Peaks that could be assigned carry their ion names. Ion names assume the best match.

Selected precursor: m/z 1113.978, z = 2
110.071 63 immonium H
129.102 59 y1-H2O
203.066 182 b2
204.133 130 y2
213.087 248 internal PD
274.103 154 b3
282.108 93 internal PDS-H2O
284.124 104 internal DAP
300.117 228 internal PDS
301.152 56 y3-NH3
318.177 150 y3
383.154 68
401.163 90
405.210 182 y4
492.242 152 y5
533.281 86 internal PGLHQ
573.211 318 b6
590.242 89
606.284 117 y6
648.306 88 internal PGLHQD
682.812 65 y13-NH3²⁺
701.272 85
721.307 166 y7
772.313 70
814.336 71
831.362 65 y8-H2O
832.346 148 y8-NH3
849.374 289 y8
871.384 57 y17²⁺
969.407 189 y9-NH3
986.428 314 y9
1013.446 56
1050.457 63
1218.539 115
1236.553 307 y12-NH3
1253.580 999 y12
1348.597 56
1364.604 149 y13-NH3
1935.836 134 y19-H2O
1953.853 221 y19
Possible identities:
#1 SDAPDSTGDQPGLHQDNSSNGK | high, 99%
Elemental formula: C87H135N29O40; Monoisotopic mass: 2225.9421 Da; Bonds covered: 13 of 21; Precursor neutral mass: 2225.941 Da

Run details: The sample was digested using trypsin. Instrument for these spectra: Orbitrap Fusion Lumos.